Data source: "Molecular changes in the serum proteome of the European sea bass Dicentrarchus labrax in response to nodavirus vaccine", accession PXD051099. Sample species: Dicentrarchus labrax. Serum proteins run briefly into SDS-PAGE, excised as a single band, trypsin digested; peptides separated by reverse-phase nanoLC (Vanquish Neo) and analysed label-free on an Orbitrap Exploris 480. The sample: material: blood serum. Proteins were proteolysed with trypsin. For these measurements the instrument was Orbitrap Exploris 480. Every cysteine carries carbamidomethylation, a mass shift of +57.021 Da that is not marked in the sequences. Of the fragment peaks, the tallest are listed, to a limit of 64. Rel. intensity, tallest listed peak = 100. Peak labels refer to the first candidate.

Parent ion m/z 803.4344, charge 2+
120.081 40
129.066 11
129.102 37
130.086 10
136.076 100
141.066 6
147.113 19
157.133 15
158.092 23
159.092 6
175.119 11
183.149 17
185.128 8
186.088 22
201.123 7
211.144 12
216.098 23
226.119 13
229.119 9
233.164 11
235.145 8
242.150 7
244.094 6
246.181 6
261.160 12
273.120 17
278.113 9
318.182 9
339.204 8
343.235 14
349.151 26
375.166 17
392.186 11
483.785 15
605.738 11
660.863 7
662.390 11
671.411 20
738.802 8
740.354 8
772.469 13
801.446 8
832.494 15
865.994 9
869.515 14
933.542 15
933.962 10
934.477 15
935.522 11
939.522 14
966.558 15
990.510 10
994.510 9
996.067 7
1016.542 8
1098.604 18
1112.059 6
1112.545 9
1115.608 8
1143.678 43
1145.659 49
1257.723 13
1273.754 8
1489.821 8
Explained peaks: {"imm(Y)": 136.076, "y11": 1143.678, "imm(F)": 120.081, "y1-H2O": 129.102, "b3": 349.151, "a2": 158.092, "b2": 186.088, "y1": 147.113, "int(YNP)": 375.166, "y9": 933.542, "y8": 832.494, "y3": 343.235, "y12": 1257.723, "y6": 662.390, "y1-NH3": 130.086, "int(GIF)": 318.182, "y2": 246.181}
First choice: NAYNPLTGIFTAPVK - near certain
Chemical formula: C75H116N18O21
Error: -1.2 ppm
Organism: Dicentrarchus labrax
Neutral mass: 1604.854 Da
Order taken from the database: N1-A2, P5-L6, G8-I9, F10-A12